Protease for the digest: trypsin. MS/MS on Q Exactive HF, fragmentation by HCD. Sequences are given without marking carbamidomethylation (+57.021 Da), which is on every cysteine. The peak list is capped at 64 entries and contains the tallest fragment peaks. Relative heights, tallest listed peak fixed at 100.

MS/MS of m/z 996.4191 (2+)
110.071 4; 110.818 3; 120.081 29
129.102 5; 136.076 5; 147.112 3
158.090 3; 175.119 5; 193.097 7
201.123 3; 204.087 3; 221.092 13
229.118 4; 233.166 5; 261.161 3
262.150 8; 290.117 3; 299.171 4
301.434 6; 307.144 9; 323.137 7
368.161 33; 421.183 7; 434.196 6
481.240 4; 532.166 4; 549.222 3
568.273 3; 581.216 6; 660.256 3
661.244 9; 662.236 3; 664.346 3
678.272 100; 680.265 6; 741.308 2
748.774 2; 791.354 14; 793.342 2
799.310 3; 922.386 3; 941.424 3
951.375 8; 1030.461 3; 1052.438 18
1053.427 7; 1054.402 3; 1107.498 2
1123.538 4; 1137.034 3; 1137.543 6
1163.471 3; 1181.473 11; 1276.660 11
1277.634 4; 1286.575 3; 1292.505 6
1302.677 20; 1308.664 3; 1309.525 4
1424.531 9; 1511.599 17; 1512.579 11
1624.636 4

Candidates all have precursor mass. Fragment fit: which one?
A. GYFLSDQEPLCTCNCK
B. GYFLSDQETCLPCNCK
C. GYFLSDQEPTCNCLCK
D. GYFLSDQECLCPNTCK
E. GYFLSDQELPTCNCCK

Answer: B (GYFLSDQETCLPCNCK). Matching the b and y ions to the spectrum gives 12 for A, 15 for B, 10 for C, 10 for D and 11 for E.

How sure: high
Ions assigned: 120.081 is imm(F); 129.102 is y1-H2O; 136.076 is imm(Y); 147.112 is y1; 193.097 is a2; 201.123 is internal LS; 221.092 is b2; 233.166 is internal FL-CO; 261.161 is internal FL; 290.117 is y2-NH3; 307.144 is y2; 368.161 is b3; 421.183 is y3; 481.240 is b4; 532.166 is internal PCNC; 568.273 is b5; 581.216 is y4; 661.244 is y5-NH3; 678.272 is y5; 791.354 is y6; 793.342 is b7-H2O; 922.386 is b8-H2O; 951.375 is y7; 1052.438 is y8; 1163.471 is y9-H2O; 1181.473 is y9; 1292.505 is y10-NH3; 1309.525 is y10; 1511.599 is y12